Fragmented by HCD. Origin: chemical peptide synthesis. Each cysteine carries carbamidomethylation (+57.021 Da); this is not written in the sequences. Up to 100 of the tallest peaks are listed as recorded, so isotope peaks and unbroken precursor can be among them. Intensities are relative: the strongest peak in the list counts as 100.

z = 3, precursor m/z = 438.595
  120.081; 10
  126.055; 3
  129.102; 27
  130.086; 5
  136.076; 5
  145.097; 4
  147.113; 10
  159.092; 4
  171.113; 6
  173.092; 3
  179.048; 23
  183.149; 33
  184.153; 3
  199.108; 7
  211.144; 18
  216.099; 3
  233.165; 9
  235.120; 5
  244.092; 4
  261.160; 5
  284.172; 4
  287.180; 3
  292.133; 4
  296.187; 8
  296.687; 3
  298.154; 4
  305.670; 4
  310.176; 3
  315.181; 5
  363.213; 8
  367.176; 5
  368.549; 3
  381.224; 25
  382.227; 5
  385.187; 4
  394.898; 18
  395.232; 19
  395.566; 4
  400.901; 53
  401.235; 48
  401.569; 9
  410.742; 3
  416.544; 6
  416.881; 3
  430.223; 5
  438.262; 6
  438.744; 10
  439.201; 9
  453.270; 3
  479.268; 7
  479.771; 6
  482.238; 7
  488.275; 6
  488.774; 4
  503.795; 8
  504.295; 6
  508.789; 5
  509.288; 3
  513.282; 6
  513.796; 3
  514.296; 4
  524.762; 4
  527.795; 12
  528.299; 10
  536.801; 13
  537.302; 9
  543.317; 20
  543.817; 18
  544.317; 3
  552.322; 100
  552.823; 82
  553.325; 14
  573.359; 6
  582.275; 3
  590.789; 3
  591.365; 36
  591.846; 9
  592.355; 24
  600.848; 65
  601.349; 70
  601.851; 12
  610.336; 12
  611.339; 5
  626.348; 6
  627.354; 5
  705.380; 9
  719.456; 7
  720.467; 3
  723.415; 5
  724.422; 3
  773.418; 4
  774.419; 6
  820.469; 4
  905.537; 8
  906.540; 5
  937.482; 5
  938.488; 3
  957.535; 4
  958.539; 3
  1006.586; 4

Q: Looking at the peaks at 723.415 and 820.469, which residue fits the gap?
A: The match is proline (P): gap 97.054, residue mass 97.053.

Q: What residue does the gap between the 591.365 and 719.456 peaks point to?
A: Here the gap is 128.091, a match for lysine (K) with its residue mass of 128.095.

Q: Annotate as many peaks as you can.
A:
y1-H2O	129.102
y1-NH3	130.086
y1	147.113
W immonium	159.092
internal PT-CO	171.113
a2	183.149
a2 M+1	184.153
internal PT	199.108
b2	211.144
internal PH	235.120
y2	284.172
y5++	296.187
y5++ M+1	296.687
internal WK	315.181
y3-H2O	363.213
internal PTW-H2O	367.176
y9+++	368.549
y3	381.224
y3 M+1	382.227
internal PTW	385.187
y10+++	400.901
y10+++ M+1	401.235
y10+++ M+2	401.569
b7++	410.742
y7++	453.270
internal PPTW	482.238
y8++	503.795
y8++ M+1	504.295
internal PTWK	513.282
y9-H2O++	543.317
y9-H2O++ M+1	543.817
y9-H2O++ M+2	544.317
y9++	552.322
y9++ M+1	552.823
y9++ M+2	553.325
y5	591.365
y10-H2O++	591.846
y10++	600.848
y10++ M+1	601.349
y10++ M+2	601.851
internal PPTWK	610.336
internal PPTWK M+1	611.339
y6	719.456
b6	723.415
b6 M+1	724.422
b7	820.469
y7	905.537
y7 M+1	906.540
y8	1006.586

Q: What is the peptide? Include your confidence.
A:
1. LPPTWKPLPHK 99%